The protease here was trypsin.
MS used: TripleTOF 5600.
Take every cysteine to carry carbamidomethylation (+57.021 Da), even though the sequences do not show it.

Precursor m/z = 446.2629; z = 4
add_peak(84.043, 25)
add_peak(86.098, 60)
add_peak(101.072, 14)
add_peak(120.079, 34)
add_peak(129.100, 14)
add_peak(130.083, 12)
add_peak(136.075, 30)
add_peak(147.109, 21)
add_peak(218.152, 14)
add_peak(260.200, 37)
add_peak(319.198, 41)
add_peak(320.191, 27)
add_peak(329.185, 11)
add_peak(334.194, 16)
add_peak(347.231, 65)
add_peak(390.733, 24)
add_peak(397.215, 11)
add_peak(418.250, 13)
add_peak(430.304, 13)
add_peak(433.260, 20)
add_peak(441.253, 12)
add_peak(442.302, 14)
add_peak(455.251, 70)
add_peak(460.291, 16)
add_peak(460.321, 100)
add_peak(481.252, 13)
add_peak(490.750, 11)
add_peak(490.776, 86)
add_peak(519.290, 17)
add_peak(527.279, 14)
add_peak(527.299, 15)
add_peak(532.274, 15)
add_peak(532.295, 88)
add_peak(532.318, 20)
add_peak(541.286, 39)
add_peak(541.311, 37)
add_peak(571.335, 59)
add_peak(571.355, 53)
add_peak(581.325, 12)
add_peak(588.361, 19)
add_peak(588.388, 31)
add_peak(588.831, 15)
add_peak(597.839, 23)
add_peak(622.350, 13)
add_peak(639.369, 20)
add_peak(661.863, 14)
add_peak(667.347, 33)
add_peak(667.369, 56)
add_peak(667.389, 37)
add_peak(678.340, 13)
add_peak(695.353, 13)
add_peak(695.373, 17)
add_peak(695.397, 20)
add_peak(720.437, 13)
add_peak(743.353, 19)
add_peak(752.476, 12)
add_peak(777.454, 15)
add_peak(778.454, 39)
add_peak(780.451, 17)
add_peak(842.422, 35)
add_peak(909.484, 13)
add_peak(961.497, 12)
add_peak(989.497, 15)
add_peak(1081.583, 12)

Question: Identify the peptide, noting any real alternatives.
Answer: YLRPHLEATLQLSLK (prob. 0.99)

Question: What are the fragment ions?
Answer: Imm-L/I 86.098 | Imm-Q 101.072 | Imm-Y 136.075 | y2 260.200 | QLS internal 329.185 | b5²⁺ 334.194 | y3 347.231 | b6²⁺ 390.733 | y11³⁺ 418.250 | b3 433.260 | y4-H2O 442.302 | b7²⁺ 455.251 | y4 460.321 | b8²⁺ 490.776 | b9-H2O²⁺ 532.295 | b9²⁺ 541.286 | y5-NH3 571.355 | y5 588.361 | b10-H2O²⁺ 588.831 | b10²⁺ 597.839 | b11²⁺ 661.863 | b5 667.369 | b6 780.451 | b7 909.484 | b9 1081.583